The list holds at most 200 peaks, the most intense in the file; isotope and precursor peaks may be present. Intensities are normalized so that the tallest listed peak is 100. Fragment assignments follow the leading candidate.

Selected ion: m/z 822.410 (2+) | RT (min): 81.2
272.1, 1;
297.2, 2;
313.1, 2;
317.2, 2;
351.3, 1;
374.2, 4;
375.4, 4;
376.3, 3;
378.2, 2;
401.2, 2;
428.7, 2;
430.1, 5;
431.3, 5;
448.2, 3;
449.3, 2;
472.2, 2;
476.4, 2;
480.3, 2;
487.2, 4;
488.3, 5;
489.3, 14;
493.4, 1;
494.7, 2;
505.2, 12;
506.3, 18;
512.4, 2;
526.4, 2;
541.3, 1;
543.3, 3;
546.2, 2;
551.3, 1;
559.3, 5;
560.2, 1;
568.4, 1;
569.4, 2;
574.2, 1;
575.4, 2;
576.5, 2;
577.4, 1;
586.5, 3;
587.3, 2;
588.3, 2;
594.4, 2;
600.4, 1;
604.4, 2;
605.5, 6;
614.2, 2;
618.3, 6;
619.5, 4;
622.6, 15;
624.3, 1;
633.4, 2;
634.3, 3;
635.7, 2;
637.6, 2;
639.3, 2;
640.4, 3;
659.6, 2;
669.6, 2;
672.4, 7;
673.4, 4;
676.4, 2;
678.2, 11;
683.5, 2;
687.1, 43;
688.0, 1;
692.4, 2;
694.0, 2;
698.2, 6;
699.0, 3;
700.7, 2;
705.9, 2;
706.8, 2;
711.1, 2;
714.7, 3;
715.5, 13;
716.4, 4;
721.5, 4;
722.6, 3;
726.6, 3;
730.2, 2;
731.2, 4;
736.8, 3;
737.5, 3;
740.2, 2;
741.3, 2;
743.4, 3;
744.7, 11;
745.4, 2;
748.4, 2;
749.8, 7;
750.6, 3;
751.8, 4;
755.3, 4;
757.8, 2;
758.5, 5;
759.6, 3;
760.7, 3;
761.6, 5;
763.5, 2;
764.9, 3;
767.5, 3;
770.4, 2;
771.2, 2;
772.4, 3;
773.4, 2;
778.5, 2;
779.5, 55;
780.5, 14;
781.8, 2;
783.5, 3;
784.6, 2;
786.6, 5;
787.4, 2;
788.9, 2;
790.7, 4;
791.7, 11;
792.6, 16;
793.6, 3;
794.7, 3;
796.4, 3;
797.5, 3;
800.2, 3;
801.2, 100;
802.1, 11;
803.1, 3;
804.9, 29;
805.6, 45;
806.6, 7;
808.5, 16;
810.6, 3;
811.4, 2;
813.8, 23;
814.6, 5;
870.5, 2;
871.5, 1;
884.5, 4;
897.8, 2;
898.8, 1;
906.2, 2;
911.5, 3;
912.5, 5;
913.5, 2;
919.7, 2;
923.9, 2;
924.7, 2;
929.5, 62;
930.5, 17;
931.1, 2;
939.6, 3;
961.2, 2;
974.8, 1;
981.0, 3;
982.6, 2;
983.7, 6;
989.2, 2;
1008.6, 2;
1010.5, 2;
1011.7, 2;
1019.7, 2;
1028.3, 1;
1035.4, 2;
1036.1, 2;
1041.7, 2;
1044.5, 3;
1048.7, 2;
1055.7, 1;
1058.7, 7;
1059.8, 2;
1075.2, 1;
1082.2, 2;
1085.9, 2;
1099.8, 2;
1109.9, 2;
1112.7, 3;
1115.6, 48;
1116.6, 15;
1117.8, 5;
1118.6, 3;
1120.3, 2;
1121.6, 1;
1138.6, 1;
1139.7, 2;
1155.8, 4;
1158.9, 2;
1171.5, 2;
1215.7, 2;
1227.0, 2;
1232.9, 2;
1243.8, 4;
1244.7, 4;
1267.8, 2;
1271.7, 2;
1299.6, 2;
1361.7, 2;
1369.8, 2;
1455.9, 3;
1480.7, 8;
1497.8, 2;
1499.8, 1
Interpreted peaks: 489.3 y4, 618.3 y5, 929.5 y8, 1058.7 y9, 1115.6 y10, 1243.8 y11, 622.6 y11^2+, 687.1 y12^2+, 744.7 y13^2+, 715.5 b6, 472.2 y4-NH3, 911.5 y8-H2O, 912.5 y8-NH3, 1480.7 b13-NH3, 716.4 b6 isotope, 930.5 y8 isotope, 1059.8 y9 isotope, 1116.6 y10 isotope, 1244.7 y11 isotope
Assignment: [Carbamyl]-LDEKGEPTLELNDK - 0.85; or anything else - 0.15
Modified residues: carbamylation on the N-terminus | Elemental formula: C69H114N18O28 | Intensity explained: 26% | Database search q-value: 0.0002 | Taxon: Bacillus subtilis | Neutral mass: 1642.805 Da | Order taken from the database: P7-L9, L11-K14

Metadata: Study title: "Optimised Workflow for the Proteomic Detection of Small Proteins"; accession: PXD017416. Sample: Bacillus subtilis subsp. subtilis str. 168. Experimental condition: strain: 168 trp+; material: cells; extract: Lys-C digest; method: LTQ Orbitrap Elite, CID. Precursors were fragmented using CID. Low-resolution MS/MS; allow 0.5 m/z on fragment masses.